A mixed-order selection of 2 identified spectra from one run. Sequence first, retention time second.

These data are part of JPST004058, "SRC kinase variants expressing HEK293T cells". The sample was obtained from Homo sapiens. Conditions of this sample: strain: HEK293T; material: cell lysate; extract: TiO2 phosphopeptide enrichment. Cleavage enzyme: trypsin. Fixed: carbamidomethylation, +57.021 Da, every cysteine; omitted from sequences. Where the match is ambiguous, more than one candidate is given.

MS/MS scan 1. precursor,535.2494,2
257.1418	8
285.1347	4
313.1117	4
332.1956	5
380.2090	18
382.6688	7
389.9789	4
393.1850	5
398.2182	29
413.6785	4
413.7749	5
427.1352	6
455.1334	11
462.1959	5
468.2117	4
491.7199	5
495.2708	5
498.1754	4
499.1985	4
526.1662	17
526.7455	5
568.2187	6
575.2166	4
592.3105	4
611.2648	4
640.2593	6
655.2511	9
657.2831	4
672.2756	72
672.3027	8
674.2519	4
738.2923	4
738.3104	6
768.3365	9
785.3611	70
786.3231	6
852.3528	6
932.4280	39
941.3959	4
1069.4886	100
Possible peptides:
* HFIPY(+79.97)NAK 99%
Peaks accounted for:
257.14,a2
285.13,b2
332.20,y3
380.21,b3-H2O
393.19,y6^2
398.22,b3
455.13,PY(+79.97)N internal
462.20,b7^2
495.27,b4
526.17,PY(+79.97)NA internal
568.22,IPY(+79.97)N internal
575.22,y4
655.25,y5-NH3
672.28,y5
738.29,b5
768.34,y6-NH3
785.36,y6
852.35,b6
932.43,y7
1069.49,precursor
Elution time: 22.6 minutes

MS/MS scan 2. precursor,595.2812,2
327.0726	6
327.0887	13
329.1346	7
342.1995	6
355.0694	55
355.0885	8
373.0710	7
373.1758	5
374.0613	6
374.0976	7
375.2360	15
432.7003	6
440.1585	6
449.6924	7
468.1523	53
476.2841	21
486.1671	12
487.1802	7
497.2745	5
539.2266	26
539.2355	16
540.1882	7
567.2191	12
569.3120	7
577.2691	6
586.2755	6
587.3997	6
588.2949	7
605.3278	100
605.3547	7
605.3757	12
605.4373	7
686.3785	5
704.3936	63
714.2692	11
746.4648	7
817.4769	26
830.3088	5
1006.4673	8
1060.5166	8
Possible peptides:
* EY(+79.97)LVETSLR 99%
Peaks accounted for:
355.07,b2-H2O
375.24,y3
468.15,b3-H2O
476.28,y4
486.17,b3
567.22,b4-H2O
586.28,precursor-H2O^2
588.29,y5-NH3
605.33,y5
686.38,y6-H2O
704.39,y6
714.27,b5
817.48,y7
1060.52,y8
Elution time: 31.6 minutes